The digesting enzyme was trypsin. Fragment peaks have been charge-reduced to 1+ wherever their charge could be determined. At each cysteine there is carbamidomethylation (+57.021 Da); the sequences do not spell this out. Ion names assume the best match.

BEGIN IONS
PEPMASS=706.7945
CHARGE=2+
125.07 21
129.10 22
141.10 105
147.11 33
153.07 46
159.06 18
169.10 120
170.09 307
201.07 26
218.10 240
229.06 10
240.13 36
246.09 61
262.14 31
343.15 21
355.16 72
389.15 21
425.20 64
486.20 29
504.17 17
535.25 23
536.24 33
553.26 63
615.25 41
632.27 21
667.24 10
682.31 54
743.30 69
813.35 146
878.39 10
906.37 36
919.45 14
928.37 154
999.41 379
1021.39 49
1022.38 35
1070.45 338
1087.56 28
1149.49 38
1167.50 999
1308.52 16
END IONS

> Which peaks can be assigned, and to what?
y1 (147.11) | y2 (262.14) | y3 (425.20) | y4 (553.26) | y5 (682.31) | y6 (813.35) | y7 (928.37) | y8 (999.41) | y9 (1070.45) | y10 (1167.50) | b2 (246.09) | y1-18 (129.10) | y4-18 (535.25) | y4-17 (536.24) | y10-18 (1149.49) | b2-17 (229.06) | a2 (218.10) | int PA-28 (141.10) | int PA (169.10) | int PAA (240.13) | int PAAD (355.16) | int MEQ (389.15) | int PAADM (486.20) | int DMEQ (504.17) | int PAADME (615.25)

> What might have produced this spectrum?
NMPAADMEQYDK (confidence 99%)

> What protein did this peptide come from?
Pre-mRNA-splicing factor SYF2 (LOC113497320, A0A7E5VWH1, Trichoplusia ni), residues 131 to 142.